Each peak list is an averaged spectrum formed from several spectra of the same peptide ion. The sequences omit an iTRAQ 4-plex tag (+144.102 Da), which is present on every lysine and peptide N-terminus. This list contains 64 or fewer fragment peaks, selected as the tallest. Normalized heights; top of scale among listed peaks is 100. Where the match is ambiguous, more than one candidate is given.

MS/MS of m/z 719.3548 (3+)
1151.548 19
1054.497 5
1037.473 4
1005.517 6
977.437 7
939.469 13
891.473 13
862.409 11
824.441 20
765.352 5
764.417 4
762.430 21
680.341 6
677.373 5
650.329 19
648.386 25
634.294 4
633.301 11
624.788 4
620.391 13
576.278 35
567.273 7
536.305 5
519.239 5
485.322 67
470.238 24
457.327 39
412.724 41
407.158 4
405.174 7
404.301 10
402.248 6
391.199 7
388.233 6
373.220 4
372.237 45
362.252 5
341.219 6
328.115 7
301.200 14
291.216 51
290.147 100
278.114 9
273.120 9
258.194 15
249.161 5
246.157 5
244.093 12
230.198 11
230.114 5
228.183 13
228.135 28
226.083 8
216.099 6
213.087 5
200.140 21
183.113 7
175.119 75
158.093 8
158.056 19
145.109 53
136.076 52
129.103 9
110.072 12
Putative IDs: {"LNLYNENPDDFKDDR": "firm, 99%"}
Mods: only the fixed ones
Chemical formula: C88[13C]6H142N24[15N]2O32
Explained intensity: 82%
Fragment matches: 290.147 -> y(2), 175.119 -> y(1), 485.322 -> b(3), 145.109 -> tag ion, 136.076 -> immonium Y, 372.237 -> b(2), 412.724 -> y(5)^2, 457.327 -> a(3), 576.278 -> y(8)^2, 228.135 -> int NL, 648.386 -> b(4), 470.238 -> y(6)^2, 200.140 -> int NL-CO, 762.430 -> b(5), 824.441 -> y(5), 650.329 -> int DDFK, 1151.548 -> y(8), 258.194 -> b(1), 620.391 -> a(4), 939.469 -> y(6), 891.473 -> b(6), 244.093 -> int NE, 633.301 -> y(9)^2, 862.409 -> int PDDFKD, 230.198 -> a(1), 278.114 -> int YN, 273.120 -> y(2)-NH3, 226.083 -> int NE-H2O, 158.093 -> y(1)-NH3, 567.273 -> y(8)-H2O^2, 405.174 -> y(3), 328.115 -> int PDD, 391.199 -> int NLY, 388.233 -> int KD, 1005.517 -> b(7), 216.099 -> int NE-CO, 213.087 -> int PD, 677.373 -> y(4), 1054.497 -> y(7), 519.239 -> y(7)-NH3^2, 1037.473 -> y(7)-NH3, 407.158 -> int YNE, 624.788 -> y(9)-NH3^2

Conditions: The sample was prepared from Plasmodium falciparum. Acquired with HCD fragmentation.